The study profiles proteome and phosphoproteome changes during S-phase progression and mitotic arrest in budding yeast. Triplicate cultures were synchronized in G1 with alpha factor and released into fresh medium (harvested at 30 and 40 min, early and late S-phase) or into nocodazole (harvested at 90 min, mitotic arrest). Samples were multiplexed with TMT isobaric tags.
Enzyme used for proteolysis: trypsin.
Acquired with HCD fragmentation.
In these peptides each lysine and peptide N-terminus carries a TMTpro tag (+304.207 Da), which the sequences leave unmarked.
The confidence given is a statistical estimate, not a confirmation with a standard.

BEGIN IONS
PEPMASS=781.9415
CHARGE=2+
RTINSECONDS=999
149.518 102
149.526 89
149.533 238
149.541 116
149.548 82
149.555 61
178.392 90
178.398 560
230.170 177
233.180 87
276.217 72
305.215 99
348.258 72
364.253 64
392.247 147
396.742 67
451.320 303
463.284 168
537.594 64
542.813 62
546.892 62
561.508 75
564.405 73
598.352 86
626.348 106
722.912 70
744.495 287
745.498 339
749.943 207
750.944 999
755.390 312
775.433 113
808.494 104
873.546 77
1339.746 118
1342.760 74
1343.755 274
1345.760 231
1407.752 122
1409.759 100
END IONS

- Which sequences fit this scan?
  - SAYEPM(ox)IK, 0.99

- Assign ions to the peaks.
  755.390: b4
451.320: y1
744.495: y4-CH4SO
749.943: parent-CH4SO++
463.284: b2
392.247: b1
626.348: b3
808.494: y4
305.215: intact tag
598.352: a3
564.405: y2
364.253: a1

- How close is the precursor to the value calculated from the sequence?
  The theoretical m/z is 781.9408, which gives an error of +0.9 ppm.